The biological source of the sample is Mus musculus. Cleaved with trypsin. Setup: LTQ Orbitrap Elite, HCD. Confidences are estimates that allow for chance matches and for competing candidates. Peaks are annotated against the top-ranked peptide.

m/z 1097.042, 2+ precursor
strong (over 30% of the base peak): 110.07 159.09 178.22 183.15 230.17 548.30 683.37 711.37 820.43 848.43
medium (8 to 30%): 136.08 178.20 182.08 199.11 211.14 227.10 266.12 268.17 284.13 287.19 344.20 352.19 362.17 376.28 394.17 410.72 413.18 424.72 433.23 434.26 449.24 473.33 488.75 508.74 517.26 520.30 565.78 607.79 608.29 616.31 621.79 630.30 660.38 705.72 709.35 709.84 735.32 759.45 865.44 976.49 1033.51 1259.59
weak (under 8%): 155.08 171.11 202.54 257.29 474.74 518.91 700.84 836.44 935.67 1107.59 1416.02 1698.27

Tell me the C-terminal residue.
Tyrosine, symbol Y.

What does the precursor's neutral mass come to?
A neutral mass of 2192.069 Da follows from (m/z − 1.00728) × 2.

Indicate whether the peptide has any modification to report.
Yes, it is modified: a TMT 6/10/11-plex tag on the N-terminus.

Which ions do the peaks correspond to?
110.07,immonium H
136.08,immonium Y
159.09,immonium W
182.08,y1
230.17,whole tag
268.17,internal PIG
284.13,internal GPE
287.19,b1
352.19,y3
413.18,internal PEW
434.26,b2
449.24,y4
520.30,a3
548.30,b3
565.78,b8^2
621.79,b9-NH3^2
630.30,b9^2
683.37,a4
711.37,b4
820.43,a5
848.43,b5
976.49,b6
1033.51,b7
1259.59,b9

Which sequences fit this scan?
{"(tmt)-GFNYHQGPEWLWPIGY": "99%"}

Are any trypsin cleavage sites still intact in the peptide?
No missed sites.

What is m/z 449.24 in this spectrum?
The ion at m/z 449.24 is y4, corresponding to the last 4 residues (PIGY), charge 1+.

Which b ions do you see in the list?
b1, b2, b3, b4, b5, b6, b7, b8 and b9.